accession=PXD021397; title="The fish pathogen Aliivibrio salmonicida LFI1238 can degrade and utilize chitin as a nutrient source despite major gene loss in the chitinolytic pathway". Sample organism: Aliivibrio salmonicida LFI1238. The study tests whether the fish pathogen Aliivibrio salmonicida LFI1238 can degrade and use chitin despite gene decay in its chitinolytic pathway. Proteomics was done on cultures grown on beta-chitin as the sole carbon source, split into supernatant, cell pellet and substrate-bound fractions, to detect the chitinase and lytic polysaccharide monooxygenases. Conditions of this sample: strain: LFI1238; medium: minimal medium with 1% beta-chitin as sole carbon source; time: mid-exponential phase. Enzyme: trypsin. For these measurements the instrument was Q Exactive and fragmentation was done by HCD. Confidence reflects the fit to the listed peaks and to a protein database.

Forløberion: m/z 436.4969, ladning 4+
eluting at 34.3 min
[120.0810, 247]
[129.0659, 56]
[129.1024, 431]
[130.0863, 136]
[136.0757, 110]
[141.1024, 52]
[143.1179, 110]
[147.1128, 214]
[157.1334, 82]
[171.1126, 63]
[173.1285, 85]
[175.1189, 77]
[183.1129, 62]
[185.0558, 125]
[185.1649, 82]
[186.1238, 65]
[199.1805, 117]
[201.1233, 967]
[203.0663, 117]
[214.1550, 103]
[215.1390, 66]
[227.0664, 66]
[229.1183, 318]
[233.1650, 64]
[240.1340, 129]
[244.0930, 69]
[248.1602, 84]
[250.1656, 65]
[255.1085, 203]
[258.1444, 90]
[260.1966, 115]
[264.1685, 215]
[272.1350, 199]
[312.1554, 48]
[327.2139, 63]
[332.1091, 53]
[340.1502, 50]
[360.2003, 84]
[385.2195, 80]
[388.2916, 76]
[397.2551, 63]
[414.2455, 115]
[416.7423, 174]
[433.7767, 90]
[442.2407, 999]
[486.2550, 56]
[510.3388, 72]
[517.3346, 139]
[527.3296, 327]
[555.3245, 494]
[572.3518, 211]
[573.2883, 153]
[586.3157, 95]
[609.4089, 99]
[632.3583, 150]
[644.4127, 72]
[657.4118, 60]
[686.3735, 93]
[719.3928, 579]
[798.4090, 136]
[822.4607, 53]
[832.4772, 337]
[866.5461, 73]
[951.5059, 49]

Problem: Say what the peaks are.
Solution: y1+ +K 147.1128 | y2+ +I 260.1966 | y3+ +K 388.2916 | y4+ +E 517.3346 | y5+ +D 632.3583 | y6+ +S 719.3928 | y6++ 360.2003 | y7+ +L 832.4772 | y7++ 416.7423 | b2+ +DR 272.1350 | b3+ +L 385.2195 | b4+ +G 442.2407 | b5+ +L 555.3245 | b7+ +QD 798.4090 | y1-H2O+ 129.1024 | y1-NH3+ 130.0863 | y4-H2O++ 250.1656 | y10-NH3++ 586.3157 | b2-NH3+ 255.1085 | a4+ 414.2455 | a5+ 527.3296 | internal LG-CO 143.1179 | internal LG 171.1126 | internal LS-CO 173.1285 | internal LS-H2O 183.1129 | internal SD-H2O 185.0558 | internal LS 201.1233 | internal SD 203.0663 | internal DI 229.1183 | internal EK-H2O 240.1340 | internal QD 244.0930 | internal EK 258.1444 | internal RLG 327.2139 | internal SDE 332.1091 | internal DEKI 486.2550

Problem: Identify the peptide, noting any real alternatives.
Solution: DRLGLQDILSDEKIK
Match confidence: confident
Likely also present: DDNVSGLVLHLK, charge 3, m/z 437.24; its peaks: y3+ 397.2551 | y4+ 510.3388 | y5+ 609.4089 | y8+ 866.5461